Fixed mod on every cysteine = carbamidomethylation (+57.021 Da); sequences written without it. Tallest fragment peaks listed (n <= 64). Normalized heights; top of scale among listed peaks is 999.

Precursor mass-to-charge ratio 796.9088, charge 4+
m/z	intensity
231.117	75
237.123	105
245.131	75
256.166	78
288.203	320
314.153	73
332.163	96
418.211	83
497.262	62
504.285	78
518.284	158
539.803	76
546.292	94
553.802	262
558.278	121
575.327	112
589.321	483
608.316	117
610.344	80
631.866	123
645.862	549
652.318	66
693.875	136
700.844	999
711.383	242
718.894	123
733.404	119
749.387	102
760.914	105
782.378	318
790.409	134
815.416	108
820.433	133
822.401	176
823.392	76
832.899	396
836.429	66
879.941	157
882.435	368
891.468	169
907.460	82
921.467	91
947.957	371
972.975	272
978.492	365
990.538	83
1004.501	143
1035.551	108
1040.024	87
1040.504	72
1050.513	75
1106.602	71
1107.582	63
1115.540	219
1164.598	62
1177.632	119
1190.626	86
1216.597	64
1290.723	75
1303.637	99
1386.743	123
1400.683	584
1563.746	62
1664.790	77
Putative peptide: AKAEAHKDALAALMVTYPSTHGVFEEEIR [confident]
PTMs: none
Elemental formula: C141H222N38O44S
Error: +1.2 ppm
Intensity explained: 72%
Protein match: Glycine dehydrogenase (decarboxylating) (gcvP, Q1D7X2)
Location: 640-668
Fragment assignments:
y2: 288.203
y4: 546.292
y6: 822.401
y7: 921.467
y8: 978.492
y9: 1115.540
y9++: 558.278
y10: 1216.597
y11: 1303.637
y11++: 652.318
y12: 1400.683
y12++: 700.844
y13: 1563.746
y13++: 782.378
y14: 1664.790
y14++: 832.899
y15++: 882.435
y16++: 947.957
y17++: 1004.501
y18++: 1040.024
b6: 608.316
b10: 1035.551
b10++: 518.284
b11: 1106.602
b11++: 553.802
b12: 1177.632
b12++: 589.321
b13: 1290.723
b13++: 645.862
b14++: 711.383
b15++: 760.914
MV internal: 231.117
LM internal: 245.131
ALA internal: 256.166
MVT-H2O internal: 314.153
MVT internal: 332.163

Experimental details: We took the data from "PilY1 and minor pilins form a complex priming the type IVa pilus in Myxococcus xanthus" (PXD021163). Species sampled: Myxococcus xanthus DK 1622. Sample details: strain: DK1622 derivative. The sample was digested using trypsin. Acquisition instrument: Q Exactive.